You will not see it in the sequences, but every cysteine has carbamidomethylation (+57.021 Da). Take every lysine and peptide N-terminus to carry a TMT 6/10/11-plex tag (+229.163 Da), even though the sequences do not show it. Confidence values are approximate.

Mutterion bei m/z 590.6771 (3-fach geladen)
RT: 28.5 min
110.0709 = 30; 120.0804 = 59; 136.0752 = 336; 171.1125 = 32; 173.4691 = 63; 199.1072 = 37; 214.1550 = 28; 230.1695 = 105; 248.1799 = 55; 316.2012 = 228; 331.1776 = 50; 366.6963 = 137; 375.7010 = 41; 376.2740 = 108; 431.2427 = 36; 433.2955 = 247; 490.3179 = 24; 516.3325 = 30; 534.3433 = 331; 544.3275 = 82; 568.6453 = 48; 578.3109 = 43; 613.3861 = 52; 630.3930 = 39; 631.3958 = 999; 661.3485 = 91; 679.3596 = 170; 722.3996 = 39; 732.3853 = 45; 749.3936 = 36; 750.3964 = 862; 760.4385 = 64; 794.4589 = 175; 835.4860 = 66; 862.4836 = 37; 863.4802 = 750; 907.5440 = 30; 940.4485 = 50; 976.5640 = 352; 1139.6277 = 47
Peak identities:
- immonium F, 120.0804
- immonium Y, 136.0752
- int(PT-CO), 171.1125
- int(PT), 199.1072
- whole tag, 230.1695
- y4^2, 316.2012
- y1, 376.2740
- b2, 431.2427
- y2, 433.2955
- y3-H2O, 516.3325
- y3, 534.3433
- b3, 578.3109
- y4-H2O, 613.3861
- y4, 631.3958
- b4-H2O, 661.3485
- b4, 679.3596
- a5, 722.3996
- b5-H2O, 732.3853
- b5, 750.3964
- y5, 794.4589
- a6, 835.4860
- b6, 863.4802
- y6, 907.5440
- b7, 976.5640
- b8, 1139.6277
Best candidate: NSFTAILYPTGK
Assignment confidence: 99%
Mass error: -1.9 ppm
Bond coverage: 10 of 11
Protein match: Putative oxysterol binding protein (CTHT_0010330, G0S0K4)
Location: 241-252
Organism: Chaetomium thermophilum
Observed mass: 1769.009 Da

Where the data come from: The origin of the sample is Thermochaetoides thermophila. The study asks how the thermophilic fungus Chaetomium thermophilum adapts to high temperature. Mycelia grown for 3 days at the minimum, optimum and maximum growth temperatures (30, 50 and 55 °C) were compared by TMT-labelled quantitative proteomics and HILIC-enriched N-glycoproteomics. The sample was digested using trypsin. The instrument in this experiment was Q Exactive Plus; ions were fragmented by HCD.